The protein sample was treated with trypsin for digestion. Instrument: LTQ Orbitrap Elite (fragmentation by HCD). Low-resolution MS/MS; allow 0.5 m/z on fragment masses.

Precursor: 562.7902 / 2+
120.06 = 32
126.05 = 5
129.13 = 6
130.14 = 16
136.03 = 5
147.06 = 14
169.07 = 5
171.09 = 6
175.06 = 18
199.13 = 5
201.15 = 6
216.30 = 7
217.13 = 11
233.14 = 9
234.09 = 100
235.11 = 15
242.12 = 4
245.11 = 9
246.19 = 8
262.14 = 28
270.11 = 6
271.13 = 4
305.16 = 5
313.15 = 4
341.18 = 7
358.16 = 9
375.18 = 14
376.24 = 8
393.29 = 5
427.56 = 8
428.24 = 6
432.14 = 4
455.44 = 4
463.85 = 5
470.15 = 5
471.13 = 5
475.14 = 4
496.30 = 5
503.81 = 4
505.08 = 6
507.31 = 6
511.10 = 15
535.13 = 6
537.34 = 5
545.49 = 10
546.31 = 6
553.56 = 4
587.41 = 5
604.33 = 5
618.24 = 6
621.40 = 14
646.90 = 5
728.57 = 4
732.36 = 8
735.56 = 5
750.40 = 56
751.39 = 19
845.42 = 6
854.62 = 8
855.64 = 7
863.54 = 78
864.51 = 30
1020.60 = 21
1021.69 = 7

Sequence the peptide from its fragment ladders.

Precursor m/z 562.7902 at 2+ works out to 1123.566 Da neutral mass.

Starting from water plus a proton (19.018), the y series reads from the C-terminus:
y1 147.06: +128.04 = K/Q
y2 246.19: +99.13 = V
y3 393.29: +147.10 = F
y4 507.31: +114.02 = N
y5 621.40: +114.09 = N
y6 750.40: +129.00 = E
y7 863.54: +113.14 = L/I
Spacing between the final y ion and MH+: 261.03 = a gap that fits F + N, or M(+15.99) + N (order open)

With a proton (1.007) as the starting point, the b ladder from the N-terminus reads:
b2 262.14: +261.13 = a gap that fits F + N, or M(+15.99) + N (order open)
b3 375.18: +113.04 = L/I
b5 618.24: +243.06 = a gap that fits D + K/Q, or E + N, or G + W, or R + S (order open)

Putting the steps together: [261.13 Da]LENNFV(K/Q). This is not a full sequence. Any L could be I.

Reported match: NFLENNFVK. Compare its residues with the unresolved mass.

261.13: NF, 261.111 by calculation
Calculated mass 1123.566 Da; observed 1123.566 Da.

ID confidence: 99%
Labelled peaks: 234.09 is a2, 863.54 is y7, 750.40 is y6, 120.06 is immonium F, 864.51 is y7 iso1, 262.14 is b2, 751.39 is y6 iso1, 130.14 is y1-NH3, 621.40 is y5, 375.18 is b3, 147.06 is y1, 245.11 is b2-NH3, 358.16 is b3-NH3, 246.19 is y2, 845.42 is y7-H2O, 129.13 is y1-H2O, 507.31 is y4, 618.24 is b5, 393.29 is y3, 604.33 is y5-NH3